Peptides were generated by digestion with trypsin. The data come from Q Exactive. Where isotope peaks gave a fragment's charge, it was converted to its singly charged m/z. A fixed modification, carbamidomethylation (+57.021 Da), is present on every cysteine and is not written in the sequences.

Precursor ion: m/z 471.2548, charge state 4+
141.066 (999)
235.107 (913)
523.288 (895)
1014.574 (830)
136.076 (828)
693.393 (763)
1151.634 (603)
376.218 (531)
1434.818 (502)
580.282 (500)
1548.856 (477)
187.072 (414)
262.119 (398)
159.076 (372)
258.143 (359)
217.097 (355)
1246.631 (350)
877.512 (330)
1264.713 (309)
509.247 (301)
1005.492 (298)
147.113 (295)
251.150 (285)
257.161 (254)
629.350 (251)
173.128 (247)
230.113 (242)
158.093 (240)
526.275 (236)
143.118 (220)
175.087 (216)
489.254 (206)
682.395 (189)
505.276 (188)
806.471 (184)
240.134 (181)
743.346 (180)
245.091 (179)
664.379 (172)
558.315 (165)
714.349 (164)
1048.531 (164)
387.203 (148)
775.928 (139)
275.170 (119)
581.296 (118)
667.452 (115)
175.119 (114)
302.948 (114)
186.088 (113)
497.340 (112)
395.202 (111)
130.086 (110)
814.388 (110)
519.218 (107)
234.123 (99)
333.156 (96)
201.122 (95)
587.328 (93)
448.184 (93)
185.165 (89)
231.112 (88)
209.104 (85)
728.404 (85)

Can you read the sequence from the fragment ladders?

Precursor at m/z 471.2548 and 4+, hence neutral mass 1880.990 Da.

y-ion ladder, read starting at the C-terminus, from H2O plus a proton (19.018):
y1 147.113: +128.095 = K
y2 275.170: +128.057 = Q
y3 376.218: +101.048 = T
y4 523.288: +147.070 = F
y6 693.393: +170.105 = a gap consistent with A + V, or G + L/I
y7 806.471: +113.078 = L/I
y8 877.512: +71.041 = A
y9 1014.574: +137.062 = H
y10 1151.634: +137.060 = H
y11 1264.713: +113.079 = L/I
y13 1434.818: +170.105 = a gap consistent with A + V, or G + L/I
y14 1548.856: +114.038 = N
What is left from the last y ion to MH+: 333.14 = a gap consistent with F + W

Start at 1.007 (a proton) and follow the b series from the N-terminus:
b? 187.072: +186.065 = a gap consistent with W, or A + D, or E + G
b? 448.184: +261.112 = a gap consistent with F + N
b? 519.218: +71.034 = A
b? 1005.492: +486.274 = residues left unassigned
b? 1246.631: +241.139 = a gap consistent with L/I + Q

b 187.072 plus y 1548.856 differs from the neutral mass plus two protons by 147.08 = F
b 519.218 plus y 1264.713 differs from the neutral mass plus two protons by 99.07 = V
b 1246.631 plus y 693.393 differs from the neutral mass plus two protons by 57.02 = G
b 1246.631 plus y 523.288 differs from the neutral mass plus two protons by 113.09 = L/I

These steps get as far as <186.065>FNAVLHHALGLFTQK, leaving the gaps open. Leu and Ile weigh the same, so both are written L.

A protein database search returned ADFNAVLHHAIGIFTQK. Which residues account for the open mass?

The gap of 186.065 is AD, calculated 186.064.
Its calculated mass is 1880.990 Da, and the precursor gives 1880.990.

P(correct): 99%
Explained peaks: 523.29 is y4, 1014.57 is y9, 693.39 is y6, 1151.63 is y10, 376.22 is y3, 1434.82 is y13, 1548.86 is y14, 187.07 is b2, 262.12 is int FN, 159.08 is a2, 258.14 is y2-NH3, 1246.63 is b12, 877.51 is y8, 1264.71 is y11, 1005.49 is b9, 147.11 is y1, 251.15 is int LH, 257.16 is y2-H2O, 230.11 is int TQ, 158.09 is int NA-CO, 682.40 is y12^2, 505.28 is y4-H2O, 806.47 is y7, 714.35 is b7-NH3, 275.17 is y2, 186.09 is int NA, 130.09 is y1-NH3, 519.22 is b5, 234.12 is int FN-CO, 333.16 is int FNA, 448.18 is b4, 209.10 is int HA